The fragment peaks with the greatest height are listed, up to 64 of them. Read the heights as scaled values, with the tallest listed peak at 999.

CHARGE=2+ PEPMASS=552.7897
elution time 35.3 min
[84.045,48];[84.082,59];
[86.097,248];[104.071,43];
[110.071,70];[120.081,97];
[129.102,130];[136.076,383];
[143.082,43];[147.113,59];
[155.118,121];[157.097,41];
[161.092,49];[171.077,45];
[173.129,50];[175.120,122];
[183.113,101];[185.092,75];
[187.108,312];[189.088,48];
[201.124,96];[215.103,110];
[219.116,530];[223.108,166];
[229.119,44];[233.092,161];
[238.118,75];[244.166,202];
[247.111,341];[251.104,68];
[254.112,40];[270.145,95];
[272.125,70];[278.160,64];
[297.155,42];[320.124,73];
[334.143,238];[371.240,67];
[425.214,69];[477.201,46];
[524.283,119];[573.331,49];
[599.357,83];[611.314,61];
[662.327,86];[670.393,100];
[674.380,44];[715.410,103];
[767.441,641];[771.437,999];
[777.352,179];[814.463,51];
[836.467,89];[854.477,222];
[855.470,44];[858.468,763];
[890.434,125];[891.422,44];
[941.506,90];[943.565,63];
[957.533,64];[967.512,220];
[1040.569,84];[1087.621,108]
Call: YSSPAQQVPK (99%)
Chemical formula: C49H77N13O16
Calculated mass: 1103.5611 Da
Precursor mass error: +3.4 ppm
Explained intensity: 32%
Source protein: Torsin-1A-interacting protein 2 (TOR1AIP2, Q8NFQ8)
Protein's organism: Homo sapiens
Observed mass: 1103.565 Da
Residues whose order the peaks leave open: Q6-V8
Fragment annotation:
[84.045,48] Imm-Q-NH3;[84.082,59] Imm-K-NH3;
[86.097,248] ?;[104.071,43] ?;
[110.071,70] ?;[120.081,97] ?;
[129.102,130] y1-H2O;[136.076,383] Imm-Y;
[143.082,43] ?;[147.113,59] y1;
[155.118,121] ?;[157.097,41] ?;
[161.092,49] ?;[171.077,45] ?;
[173.129,50] ?;[175.120,122] ?;
[183.113,101] ?;[185.092,75] ?;
[187.108,312] ?;[189.088,48] ?;
[201.124,96] ?;[215.103,110] ?;
[219.116,530] ?;[223.108,166] a2;
[229.119,44] ?;[233.092,161] b2-H2O;
[238.118,75] ?;[244.166,202] y2;
[247.111,341] ?;[251.104,68] b2;
[254.112,40] SSP-H2O internal;[270.145,95] ?;
[272.125,70] SSP internal;[278.160,64] ?;
[297.155,42] PAQ internal;[320.124,73] b3-H2O;
[334.143,238] ?;[371.240,67] ?;
[425.214,69] PAQQ internal;[477.201,46] ?;
[524.283,119] PAQQV internal;[573.331,49] ?;
[599.357,83] y5;[611.314,61] ?;
[662.327,86] ?;[670.393,100] y6;
[674.380,44] ?;[715.410,103] ?;
[767.441,641] y7;[771.437,999] ?;
[777.352,179] ?;[814.463,51] ?;
[836.467,89] y8-H2O;[854.477,222] y8;
[855.470,44] ?;[858.468,763] ?;
[890.434,125] ?;[891.422,44] ?;
[941.506,90] y9;[943.565,63] ?;
[957.533,64] ?;[967.512,220] ?;
[1040.569,84] ?;[1087.621,108] ?

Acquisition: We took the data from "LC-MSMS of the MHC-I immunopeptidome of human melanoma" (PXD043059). The sample was prepared from Homo sapiens. Sample details: extract: MHC class I immunoprecipitated peptides. Protease treatment was omitted before the peptides were measured. Acquisition instrument: orbitrap.